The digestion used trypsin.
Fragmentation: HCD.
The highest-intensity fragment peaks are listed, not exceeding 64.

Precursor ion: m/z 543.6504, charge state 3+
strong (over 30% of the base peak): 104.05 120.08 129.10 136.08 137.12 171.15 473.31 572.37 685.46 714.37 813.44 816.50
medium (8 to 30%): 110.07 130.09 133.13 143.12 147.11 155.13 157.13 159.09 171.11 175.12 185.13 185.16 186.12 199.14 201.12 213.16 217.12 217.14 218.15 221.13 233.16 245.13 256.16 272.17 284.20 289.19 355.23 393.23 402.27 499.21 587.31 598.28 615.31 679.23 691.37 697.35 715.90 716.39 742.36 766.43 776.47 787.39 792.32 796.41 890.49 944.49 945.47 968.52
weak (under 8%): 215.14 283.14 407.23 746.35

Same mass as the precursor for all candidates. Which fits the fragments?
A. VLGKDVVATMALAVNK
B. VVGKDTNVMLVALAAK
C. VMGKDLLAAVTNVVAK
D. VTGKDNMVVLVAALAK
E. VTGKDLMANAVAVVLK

B, which is VVGKDTNVMLVALAAK.

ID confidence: 99%
Peak annotations:
147.11: y1
218.15: y2
289.19: y3
402.27: y4
473.31: y5
572.37: y6
685.46: y7
816.50: y8
715.90: y14(2+)
199.14: b2
256.16: b3
714.37: b7
813.44: b8
407.23: b8(2+)
944.49: b9
129.10: y1-H2O
130.09: y1-NH3
201.12: y2-NH3
697.35: b7-NH3
796.41: b8-NH3
171.15: a2
143.12: internal VA-CO
157.13: internal AL-CO
171.11: internal VA
185.13: internal AL
185.16: internal LV-CO
186.12: internal GK
213.16: internal LV
217.14: internal ML-CO
245.13: internal ML
284.20: internal LVA
355.23: internal VALA
104.05: immonium M